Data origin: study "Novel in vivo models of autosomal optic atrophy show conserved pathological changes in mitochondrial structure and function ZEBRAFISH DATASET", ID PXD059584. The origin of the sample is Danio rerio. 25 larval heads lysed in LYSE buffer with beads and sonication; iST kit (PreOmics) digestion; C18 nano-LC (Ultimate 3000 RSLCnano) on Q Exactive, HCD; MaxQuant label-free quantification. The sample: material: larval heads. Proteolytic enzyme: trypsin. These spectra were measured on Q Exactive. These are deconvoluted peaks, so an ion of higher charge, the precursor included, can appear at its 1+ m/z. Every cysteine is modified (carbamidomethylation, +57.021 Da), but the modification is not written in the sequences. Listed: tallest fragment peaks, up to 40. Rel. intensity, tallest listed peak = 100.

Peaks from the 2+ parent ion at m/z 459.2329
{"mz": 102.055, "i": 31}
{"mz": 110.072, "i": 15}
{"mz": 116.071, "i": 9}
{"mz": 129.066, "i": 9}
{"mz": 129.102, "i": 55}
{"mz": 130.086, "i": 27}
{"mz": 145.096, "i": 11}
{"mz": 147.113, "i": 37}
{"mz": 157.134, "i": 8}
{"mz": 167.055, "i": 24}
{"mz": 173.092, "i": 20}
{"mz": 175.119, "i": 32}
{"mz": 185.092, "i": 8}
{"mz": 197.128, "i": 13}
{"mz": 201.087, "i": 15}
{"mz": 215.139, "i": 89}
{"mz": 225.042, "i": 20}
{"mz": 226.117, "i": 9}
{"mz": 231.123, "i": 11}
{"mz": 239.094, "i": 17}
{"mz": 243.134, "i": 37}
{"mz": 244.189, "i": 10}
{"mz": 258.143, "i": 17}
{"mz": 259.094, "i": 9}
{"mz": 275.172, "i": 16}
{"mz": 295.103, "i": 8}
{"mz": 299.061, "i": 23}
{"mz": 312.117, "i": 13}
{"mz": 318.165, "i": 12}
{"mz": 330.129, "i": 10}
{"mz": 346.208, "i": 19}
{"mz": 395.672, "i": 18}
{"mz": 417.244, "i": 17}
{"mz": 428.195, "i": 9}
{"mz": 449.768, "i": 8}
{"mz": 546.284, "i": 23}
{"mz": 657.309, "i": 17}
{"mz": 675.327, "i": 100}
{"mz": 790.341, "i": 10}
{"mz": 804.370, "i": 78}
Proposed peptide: IEEEAAQK (prob. 99%)
Formula: C38H64N10O16; Monoisotopic mass: 916.4502 Da; Explained intensity: 68%; Bond coverage: 7 of 7; Organism: Danio rerio; Residues the ladder does not order: none
Peak assignments:
102.055 → E immonium
129.102 → y(1)-H2O
130.086 → y(1)-NH3
147.113 → y(1)
173.092 → EA-CO internal
201.087 → EA internal
215.139 → a(2)
243.134 → b(2)
258.143 → y(2)-NH3
275.172 → y(2)
312.117 → EEA-H2O internal
330.129 → EEA internal
346.208 → y(3)
417.244 → y(4)
546.284 → y(5)
657.309 → y(6)-H2O
675.327 → y(6)
804.370 → y(7)